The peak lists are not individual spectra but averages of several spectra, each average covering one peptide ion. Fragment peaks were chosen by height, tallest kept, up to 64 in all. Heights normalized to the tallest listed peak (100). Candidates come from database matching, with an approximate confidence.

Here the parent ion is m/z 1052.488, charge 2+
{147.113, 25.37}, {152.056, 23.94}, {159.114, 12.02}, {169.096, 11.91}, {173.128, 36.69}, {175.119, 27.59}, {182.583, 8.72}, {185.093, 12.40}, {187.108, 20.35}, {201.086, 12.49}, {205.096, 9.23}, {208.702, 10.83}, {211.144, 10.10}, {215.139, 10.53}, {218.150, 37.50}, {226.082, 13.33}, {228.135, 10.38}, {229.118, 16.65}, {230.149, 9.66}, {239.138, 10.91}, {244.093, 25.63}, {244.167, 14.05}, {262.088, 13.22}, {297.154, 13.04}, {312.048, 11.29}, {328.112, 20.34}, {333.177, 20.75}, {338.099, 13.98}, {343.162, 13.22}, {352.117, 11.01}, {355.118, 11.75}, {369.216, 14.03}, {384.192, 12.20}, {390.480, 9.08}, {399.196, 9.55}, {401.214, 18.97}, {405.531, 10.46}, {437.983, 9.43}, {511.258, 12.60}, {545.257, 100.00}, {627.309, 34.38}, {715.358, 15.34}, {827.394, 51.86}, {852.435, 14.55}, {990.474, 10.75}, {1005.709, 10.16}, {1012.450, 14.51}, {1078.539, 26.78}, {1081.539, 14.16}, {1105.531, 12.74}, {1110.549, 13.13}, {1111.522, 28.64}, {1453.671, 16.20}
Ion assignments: y1 at 147.113; y2 at 218.150; y3 at 333.177; y5 at 545.257; y7 at 715.358; y9 at 1012.450; y10 at 1111.522; y13 at 1453.671; y15^2 at 827.394; b2 at 187.108; b3 at 338.099; b2-H2O at 169.096; a2 at 159.114; internal PDD at 328.112; internal NEV at 343.162; internal C[Trioxidation]IS at 352.117; internal C[Carbamidomethyl]HG at 355.118
Top candidate: SVC[Trioxidation]ISINEVVC[Carbamidomethyl]HGIPDDAK [firm]
Modified residues: trioxidation on C3 and carbamidomethylation on C11
Elemental formula: C86H142N24O33S2
Share of listed intensity explained: 44%
Bonds covered: 11 of 18
Source protein: Methionine aminopeptidase (map, P0AE18)
Position in protein: 68-86

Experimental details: The specimen is from Escherichia coli. Fragmentation mode: HCD.